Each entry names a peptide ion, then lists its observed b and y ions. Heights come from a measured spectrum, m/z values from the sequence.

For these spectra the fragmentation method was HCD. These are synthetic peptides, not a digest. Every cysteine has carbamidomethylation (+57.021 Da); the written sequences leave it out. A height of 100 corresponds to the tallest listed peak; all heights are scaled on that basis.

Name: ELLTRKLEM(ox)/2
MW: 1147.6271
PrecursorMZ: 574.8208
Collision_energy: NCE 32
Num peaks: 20
166.053 94 y1
243.134 89 b2
295.096 23 y2
356.218 7 b3
371.235 10 b6++
397.215 12 y6++
408.180 9 y3
427.777 17 b7++
453.758 67 y7++
492.298 44 b8++
510.300 61 y8++
536.275 13 y4
613.367 13 b5
692.376 18 y5
741.462 68 b6
793.424 82 y6
854.546 49 b7
906.508 100 y7
983.588 49 b8
1019.592 7 y8

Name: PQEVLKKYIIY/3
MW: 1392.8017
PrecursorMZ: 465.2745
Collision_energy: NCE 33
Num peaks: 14
182.081 100 y1
226.119 44 b2
295.165 17 y2
355.161 30 b3
412.255 12 b7++
454.230 34 b4
493.787 32 b8++
550.329 50 b9++
567.314 5 b5
584.852 4 y9++
606.871 6 b10++
695.409 4 b6
823.504 4 b7
986.567 6 b8

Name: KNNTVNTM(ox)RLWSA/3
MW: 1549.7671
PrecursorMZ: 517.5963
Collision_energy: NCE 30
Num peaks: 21
177.087 100 y2
229.622 3 b4++
243.145 4 b2
336.177 2 b6++
357.188 8 b3
363.166 6 y3
386.701 5 b7++
440.721 3 y7++
458.236 53 b4
476.250 2 y4
538.269 21 b9++
557.304 22 b5
594.811 39 b10++
597.800 6 y10++
632.352 15 y5
671.347 16 b6
687.851 36 b11++
731.367 23 b12++
779.387 13 y6
880.435 13 y7
994.477 20 y8

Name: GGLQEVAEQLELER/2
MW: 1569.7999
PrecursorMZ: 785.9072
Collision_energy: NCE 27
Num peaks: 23
175.119 9 y1
228.134 16 b3
304.162 10 y2
356.193 11 b4
417.246 16 y3
485.235 19 b5
546.288 17 y4
584.304 17 b6
655.341 8 b7
659.372 16 y5
672.344 6 y11++
728.886 1 y12++
784.384 5 b8
787.431 21 y6
912.442 3 b9
916.473 38 y7
987.511 100 y8
1025.526 4 b10
1086.579 48 y9
1154.569 2 b11
1215.622 41 y10
1267.653 1 b12
1343.680 5 y11

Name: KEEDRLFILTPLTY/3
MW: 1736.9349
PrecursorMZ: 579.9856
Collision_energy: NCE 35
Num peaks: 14
182.081 100 y1
283.129 64 y2
459.738 10 b7++
493.266 3 y4
516.280 27 b8++
572.822 27 b9++
623.346 65 b10++
671.872 36 b11++
728.414 12 b12++
778.938 5 b13++
918.468 6 b7
1031.552 14 b8
1144.636 13 b9
1245.684 15 b10